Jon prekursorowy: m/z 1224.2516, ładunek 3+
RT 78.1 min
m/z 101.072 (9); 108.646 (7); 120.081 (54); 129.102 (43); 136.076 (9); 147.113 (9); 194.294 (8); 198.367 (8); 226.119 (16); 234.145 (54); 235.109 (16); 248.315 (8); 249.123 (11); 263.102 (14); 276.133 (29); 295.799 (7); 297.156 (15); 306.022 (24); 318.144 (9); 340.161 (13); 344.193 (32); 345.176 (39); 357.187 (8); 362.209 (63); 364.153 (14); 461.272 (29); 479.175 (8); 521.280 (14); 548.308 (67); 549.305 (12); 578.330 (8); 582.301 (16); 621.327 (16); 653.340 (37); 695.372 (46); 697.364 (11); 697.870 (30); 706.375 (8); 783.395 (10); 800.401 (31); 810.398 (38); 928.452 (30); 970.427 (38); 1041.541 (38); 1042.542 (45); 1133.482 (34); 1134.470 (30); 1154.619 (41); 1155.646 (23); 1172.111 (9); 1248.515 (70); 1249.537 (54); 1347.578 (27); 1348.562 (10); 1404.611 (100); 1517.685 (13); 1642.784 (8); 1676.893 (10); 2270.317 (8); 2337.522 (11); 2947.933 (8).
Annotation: 101.072 -> Imm-Q | 120.081 -> Imm-F | 129.102 -> y1-H2O | 136.076 -> Imm-Y | 147.113 -> y1 | 226.119 -> b2-NH3 | 234.145 -> y2 | 235.109 -> FS internal | 249.123 -> TF internal | 263.102 -> DF internal | 276.133 -> FQ internal | 297.156 -> PQA internal | 340.161 -> b3-NH3 | 344.193 -> y3-H2O | 345.176 -> y3-NH3 | 357.187 -> b3 | 362.209 -> y3 | 364.153 -> DFT internal | 461.272 -> y4 | 479.175 -> DFTD internal | 521.280 -> b9^2 | 548.308 -> y5 | 582.301 -> b5 | 621.327 -> b11^2 | 653.340 -> b6 | 695.372 -> y6 | 706.375 -> b13-H2O^2 | 800.401 -> b7 | 810.398 -> y7 | 928.452 -> b8 | 970.427 -> y8 | 1041.541 -> b9 | 1042.542 -> b9 M+1 | 1133.482 -> y9 | 1154.619 -> b10 | 1248.515 -> y10 | 1347.578 -> y11 | 1404.611 -> y12 | 1517.685 -> y13
Sequences that fit:
- KNNPQAFQILSSTFVDFTDIGVDYC[+57.0215]DFSVQSK (0.99)
Elemental formula: C164H244N40O54S
Mass error: +0.9 ppm
Bonds covered: 21 of 31
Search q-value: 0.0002
Organism: Homo sapiens
Neutral mass: 3669.733 Da
Residues whose order the peaks leave open: K1-N3, P4-Q5, S12-D19

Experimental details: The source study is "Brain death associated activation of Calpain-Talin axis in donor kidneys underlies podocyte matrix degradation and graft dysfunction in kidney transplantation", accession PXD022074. Organism of origin: Homo sapiens. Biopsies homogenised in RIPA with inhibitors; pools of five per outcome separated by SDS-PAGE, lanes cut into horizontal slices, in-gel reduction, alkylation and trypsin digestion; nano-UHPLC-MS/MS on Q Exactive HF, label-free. The sample: run type: fraction series; material: kidney cortex biopsy, pooled; fraction: gel slice 15. Proteins were cut into peptides with trypsin. Instrument: Q Exactive HF.